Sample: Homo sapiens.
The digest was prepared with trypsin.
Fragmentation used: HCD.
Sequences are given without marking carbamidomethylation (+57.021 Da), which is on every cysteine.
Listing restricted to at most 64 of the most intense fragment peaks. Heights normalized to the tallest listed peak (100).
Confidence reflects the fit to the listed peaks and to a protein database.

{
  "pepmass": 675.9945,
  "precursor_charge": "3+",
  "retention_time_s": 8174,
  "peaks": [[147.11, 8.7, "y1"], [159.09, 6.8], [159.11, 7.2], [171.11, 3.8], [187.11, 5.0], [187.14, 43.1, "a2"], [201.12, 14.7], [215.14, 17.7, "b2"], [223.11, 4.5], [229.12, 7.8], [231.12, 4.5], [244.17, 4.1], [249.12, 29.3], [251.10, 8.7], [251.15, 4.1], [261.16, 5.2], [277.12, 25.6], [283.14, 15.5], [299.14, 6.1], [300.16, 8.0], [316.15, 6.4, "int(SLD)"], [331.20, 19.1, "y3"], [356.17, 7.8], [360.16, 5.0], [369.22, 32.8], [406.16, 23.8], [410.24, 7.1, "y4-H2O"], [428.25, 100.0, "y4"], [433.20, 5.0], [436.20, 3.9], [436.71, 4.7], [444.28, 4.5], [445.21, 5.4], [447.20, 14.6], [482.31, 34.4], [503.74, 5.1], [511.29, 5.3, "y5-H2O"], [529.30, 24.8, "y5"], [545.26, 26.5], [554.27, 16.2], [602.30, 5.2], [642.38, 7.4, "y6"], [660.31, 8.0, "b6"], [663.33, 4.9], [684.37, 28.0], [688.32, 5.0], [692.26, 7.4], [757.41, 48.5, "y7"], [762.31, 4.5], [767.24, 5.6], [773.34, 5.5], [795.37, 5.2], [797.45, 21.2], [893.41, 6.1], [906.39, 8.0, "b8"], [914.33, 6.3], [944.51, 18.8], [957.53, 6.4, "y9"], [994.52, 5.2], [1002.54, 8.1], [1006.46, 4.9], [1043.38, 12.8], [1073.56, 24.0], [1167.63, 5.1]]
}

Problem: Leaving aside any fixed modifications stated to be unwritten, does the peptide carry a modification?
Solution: No, nothing to report.

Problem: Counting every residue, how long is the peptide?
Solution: The peptide is 18 residues long.

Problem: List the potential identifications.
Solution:
  TLSTQEMDYSLDITPPSK	high